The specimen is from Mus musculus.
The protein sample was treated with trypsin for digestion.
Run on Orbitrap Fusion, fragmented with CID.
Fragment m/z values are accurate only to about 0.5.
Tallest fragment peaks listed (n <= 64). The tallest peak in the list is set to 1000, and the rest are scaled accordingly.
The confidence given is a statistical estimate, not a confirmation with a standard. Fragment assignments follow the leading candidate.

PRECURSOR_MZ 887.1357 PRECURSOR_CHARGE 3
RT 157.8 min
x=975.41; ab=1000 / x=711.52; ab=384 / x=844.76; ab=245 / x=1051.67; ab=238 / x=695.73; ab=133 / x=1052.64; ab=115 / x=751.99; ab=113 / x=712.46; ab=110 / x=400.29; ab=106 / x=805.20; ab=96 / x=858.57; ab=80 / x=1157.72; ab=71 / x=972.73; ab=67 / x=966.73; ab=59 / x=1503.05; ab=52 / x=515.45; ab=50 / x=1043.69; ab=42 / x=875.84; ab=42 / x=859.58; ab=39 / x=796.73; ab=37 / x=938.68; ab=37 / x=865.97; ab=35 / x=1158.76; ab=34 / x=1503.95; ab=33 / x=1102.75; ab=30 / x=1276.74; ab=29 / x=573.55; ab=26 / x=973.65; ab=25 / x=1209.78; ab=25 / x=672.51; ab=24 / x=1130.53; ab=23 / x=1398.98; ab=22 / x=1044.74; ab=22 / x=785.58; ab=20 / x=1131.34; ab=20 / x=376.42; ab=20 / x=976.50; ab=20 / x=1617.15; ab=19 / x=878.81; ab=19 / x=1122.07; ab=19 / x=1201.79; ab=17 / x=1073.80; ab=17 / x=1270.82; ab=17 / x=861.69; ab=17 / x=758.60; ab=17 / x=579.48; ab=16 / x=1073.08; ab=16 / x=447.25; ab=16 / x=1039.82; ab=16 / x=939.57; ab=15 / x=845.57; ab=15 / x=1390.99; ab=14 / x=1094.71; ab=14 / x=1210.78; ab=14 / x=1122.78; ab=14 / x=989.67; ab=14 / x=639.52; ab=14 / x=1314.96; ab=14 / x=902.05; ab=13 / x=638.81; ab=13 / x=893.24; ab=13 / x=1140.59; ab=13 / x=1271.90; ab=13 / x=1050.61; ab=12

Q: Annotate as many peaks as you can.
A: {"y3+": 400.29, "y4+": 515.45, "b10++": 695.73, "y6+": 711.52, "y6+ iso1": 712.46, "b11++": 751.99, "y14++": 805.20, "b13++": 844.76, "y7+": 858.57, "y7+ iso1": 859.58, "b6+": 938.68, "b6+ iso1": 939.57, "y8+": 972.73, "y8+ iso1": 973.65, "b15++": 975.41, "y9+": 1043.69, "y9+ iso1": 1044.74, "b7+": 1051.67, "b7+ iso1": 1052.64, "y10+": 1157.72, "y10+ iso1": 1158.76, "y11+": 1270.82, "y11+ iso1": 1271.90, "b9+": 1276.74, "b11+": 1503.05, "b11+ iso1": 1503.95}

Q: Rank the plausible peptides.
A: {"(+229.16)-SYVTEELPQLINANFPVDPQR": "secure, 99%"}

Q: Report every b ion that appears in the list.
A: b6, b7, b9, b10, b11, b13 and b15.

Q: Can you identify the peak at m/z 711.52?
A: The ion y6+ gives the peak at m/z 711.52; it corresponds to the last 6 residues (PVDPQR), charge 1+.